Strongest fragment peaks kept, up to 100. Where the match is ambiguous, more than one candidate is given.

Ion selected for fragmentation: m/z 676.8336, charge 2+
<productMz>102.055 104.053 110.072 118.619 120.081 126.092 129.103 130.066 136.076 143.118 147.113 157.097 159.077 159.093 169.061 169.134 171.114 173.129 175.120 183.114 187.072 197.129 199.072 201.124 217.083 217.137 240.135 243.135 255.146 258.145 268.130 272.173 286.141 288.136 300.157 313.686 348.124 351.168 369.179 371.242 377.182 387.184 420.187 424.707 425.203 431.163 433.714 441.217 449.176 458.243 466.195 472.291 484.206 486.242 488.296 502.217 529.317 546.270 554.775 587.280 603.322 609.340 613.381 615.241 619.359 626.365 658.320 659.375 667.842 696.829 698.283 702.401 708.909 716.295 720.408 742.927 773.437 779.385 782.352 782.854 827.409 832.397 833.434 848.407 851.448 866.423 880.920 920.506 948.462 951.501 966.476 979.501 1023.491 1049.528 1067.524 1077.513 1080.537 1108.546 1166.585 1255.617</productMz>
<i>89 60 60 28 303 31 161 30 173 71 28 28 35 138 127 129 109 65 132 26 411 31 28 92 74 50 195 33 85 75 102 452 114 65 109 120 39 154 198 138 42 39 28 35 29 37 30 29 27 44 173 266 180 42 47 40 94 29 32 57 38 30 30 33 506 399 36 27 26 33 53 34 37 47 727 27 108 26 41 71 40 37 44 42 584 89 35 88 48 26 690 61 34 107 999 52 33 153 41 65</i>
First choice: EGVTDMTFTVPR
Estimated probability: 0.99
Alternative assignments: none
Elemental formula: C58H93N15O20S; Monoisotopic mass: 1351.6442 Da; Precursor mass error: +6.2 ppm; Share of listed intensity explained: 64%; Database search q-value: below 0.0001; Protein: Aspartokinase (DVU_1913, Q72AS8); Species: Nitratidesulfovibrio vulgaris; Residues the ladder does not order: E1-G2
Interpreted peaks: a1 102.055, imm(M) 104.053, imm(F) 120.081, internal GV-CO 129.103, internal GV 157.097, a2 159.077, b2-H2O 169.061, internal VP-CO 169.134, internal VT-CO 173.129, y1 175.120, internal VT-H2O 183.114, b2 187.072, internal VP 197.129, internal TD-H2O 199.072, internal VT 201.124, internal TD 217.083, y2-NH3 255.146, a3 258.145, b3-H2O 268.130, y2 272.173, b3 286.141, internal TDM 348.124, b4-H2O 369.179, y3 371.242, internal TDMT 449.176, y4 472.291, b5-H2O 484.206, b5 502.217, b6-H2O 615.241, y5 619.359, y6-H2O 702.401, b7-H2O 716.295, y6 720.408, y7-H2O 833.434, y7 851.448, y8-H2O 948.462, y8 966.476, y9 1067.524, y10 1166.585

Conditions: Species listed for the study: Nitratidesulfovibrio vulgaris str. Hildenborough and Methanococcus maripaludis S2. The sample: material: whole cells; medium: CCMA medium, anaerobic, 37 °C; time: stationary phase. For digestion, trypsin was used. Tandem mass spectra were obtained on Orbitrap Exploris 480 by means of HCD fragmentation.